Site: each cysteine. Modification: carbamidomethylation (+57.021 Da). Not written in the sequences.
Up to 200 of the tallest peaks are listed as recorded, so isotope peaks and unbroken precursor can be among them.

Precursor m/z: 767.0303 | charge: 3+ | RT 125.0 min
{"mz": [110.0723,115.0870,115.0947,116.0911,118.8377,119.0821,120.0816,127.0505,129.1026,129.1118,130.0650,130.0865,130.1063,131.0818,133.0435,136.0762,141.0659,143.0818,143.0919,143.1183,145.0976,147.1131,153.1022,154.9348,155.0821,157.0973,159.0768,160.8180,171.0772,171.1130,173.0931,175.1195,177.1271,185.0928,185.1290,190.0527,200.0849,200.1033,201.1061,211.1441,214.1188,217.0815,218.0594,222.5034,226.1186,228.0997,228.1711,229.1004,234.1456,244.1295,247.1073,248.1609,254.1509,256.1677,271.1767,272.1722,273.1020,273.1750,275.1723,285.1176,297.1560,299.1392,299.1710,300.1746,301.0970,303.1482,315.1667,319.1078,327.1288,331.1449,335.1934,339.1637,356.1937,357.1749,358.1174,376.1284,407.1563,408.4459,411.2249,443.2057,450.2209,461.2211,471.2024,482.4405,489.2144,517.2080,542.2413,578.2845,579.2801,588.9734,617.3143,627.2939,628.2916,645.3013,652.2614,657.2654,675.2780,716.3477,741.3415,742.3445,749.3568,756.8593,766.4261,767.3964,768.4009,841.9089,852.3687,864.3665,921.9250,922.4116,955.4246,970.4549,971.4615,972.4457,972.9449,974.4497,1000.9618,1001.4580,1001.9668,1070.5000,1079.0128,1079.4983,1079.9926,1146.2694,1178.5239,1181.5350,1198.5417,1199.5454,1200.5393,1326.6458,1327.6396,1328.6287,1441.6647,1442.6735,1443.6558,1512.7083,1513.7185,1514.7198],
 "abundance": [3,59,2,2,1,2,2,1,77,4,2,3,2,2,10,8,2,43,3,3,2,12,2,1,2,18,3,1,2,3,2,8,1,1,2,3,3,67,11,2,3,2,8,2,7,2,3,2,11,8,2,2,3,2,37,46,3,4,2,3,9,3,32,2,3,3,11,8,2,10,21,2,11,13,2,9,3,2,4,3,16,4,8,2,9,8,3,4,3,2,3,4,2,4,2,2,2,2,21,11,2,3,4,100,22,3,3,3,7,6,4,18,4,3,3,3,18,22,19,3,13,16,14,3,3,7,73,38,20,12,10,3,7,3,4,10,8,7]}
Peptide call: (carb)-VGVGTCGIADKPMTQYQDTSK (very high, 99%)
Modifications: carbamylation on the N-terminus | Elemental formula: C95H155N27O35S2 | Precursor error: +3.1 ppm | Share of listed intensity explained: 69% | Species: Homo sapiens | Observed mass: 2298.069 Da | Residues the ladder does not order: G7-I8, P12-M13, T14-Q15
Peak labels: 147.11 (y1+); 234.15 (y2+); 335.19 (y3+); 450.22 (y4+); 578.28 (y5+); 741.34 (y6+); 970.45 (y8+); 1198.54 (y10+); 1326.65 (y11+); 1441.66 (y12+); 1512.71 (y13+); 756.86 (y13++); 841.91 (y15++); 921.93 (y16++); 972.45 (y17++); 1000.96 (y18++); 1079.01 (y20++); 143.08 (b1+); 200.10 (b2+); 299.17 (b3+); 356.19 (b4+); 129.10 (y1-H2O+); 130.09 (y1-NH3+); 852.37 (y7-NH3+); 542.24 (y9-H2O++); 1181.54 (y10-NH3+); 1070.50 (y20-NH3++); 955.42 (b10-H2O+); 974.45 (b18-NH3++); 115.09 (a1+); 271.18 (a3+); 131.08 (int. GT-CO); 141.07 (int. GT-H2O); 143.12 (int. GI-CO); 157.10 (int. GV); 159.08 (int. GT); 171.11 (int. GI); 185.13 (int. IA); 201.11 (int. PM-CO); 214.12 (int. GVG); 217.08 (int. DT); 218.06 (int. CG); 229.10 (int. PM); 244.13 (int. DK); 301.10 (int. GTC-H2O); 315.17 (int. ADK); 319.11 (int. GTC); 331.14 (int. CGI); 357.17 (int. GIAD); 376.13 (int. GTCG); 407.16 (int. YQD); 133.04 (imm C(cam)); 136.08 (imm Y); 116.09 (a1+ isotope); 300.17 (b3+ isotope); 742.34 (y6+ isotope); 971.46 (y8+ isotope); 972.94 (y17++ isotope); 1001.46 (y18++ isotope); 1001.97 (y18++ 2nd isotope); 1199.55 (y10+ isotope); 1200.54 (y10+ 2nd isotope); 1327.64 (y11+ isotope); 1442.67 (y12+ isotope); 1513.72 (y13+ isotope); 1514.72 (y13+ 2nd isotope)

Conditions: Derived from Homo sapiens. Experimental condition: strain: HEK293T; material: cells; method: Q Exactive, data-dependent MS/MS. The enzyme used for digestion was trypsin. Fragmentation mode: HCD.